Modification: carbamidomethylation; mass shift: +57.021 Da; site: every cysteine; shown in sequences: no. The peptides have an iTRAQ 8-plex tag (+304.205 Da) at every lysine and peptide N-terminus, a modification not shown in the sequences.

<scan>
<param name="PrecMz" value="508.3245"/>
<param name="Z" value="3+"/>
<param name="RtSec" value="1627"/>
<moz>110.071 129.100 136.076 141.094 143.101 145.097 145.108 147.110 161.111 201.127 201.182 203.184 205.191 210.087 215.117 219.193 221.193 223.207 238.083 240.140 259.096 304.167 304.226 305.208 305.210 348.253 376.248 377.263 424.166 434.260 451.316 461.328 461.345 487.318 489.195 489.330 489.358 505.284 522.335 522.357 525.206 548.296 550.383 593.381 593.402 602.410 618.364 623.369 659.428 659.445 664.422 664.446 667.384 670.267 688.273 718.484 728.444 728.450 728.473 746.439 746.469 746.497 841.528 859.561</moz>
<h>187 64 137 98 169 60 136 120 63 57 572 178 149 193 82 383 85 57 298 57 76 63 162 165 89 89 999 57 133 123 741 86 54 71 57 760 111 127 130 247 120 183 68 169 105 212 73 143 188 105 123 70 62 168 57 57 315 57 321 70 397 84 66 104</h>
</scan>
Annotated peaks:
376.248: b1
489.330: b2
451.316: y1
746.469: b5
522.357: y2
602.410: b3
664.422: y4
593.402: y3
659.445: b4
859.561: b6
305.210: intact tag
348.253: a1
841.528: b6-H2O
728.450: b5-H2O
718.484: a5
461.345: a2
Ranked matches:
- AILGSLAAAK - 99%
PTMs: only the fixed ones | Molecular formula: C55[13C]14H123N17[15N]2O18 | Calculated monoisotopic mass: 1521.9704 Da | Error: -12.3 ppm | Bond coverage: 9 of 9 | Protein: Carbonic anhydrase (Ahy_B03g062761, A0A444ZV68) | Protein positions: 44-53

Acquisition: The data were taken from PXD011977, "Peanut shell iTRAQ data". Source organism: Arachis hypogaea. Sample details: run type: fraction series; material: shell; extract: high-pH reversed-phase peptide fraction; itraq channels: mixed treatment conditions. Digestion: trypsin. Note that the instrument was TripleTOF 5600.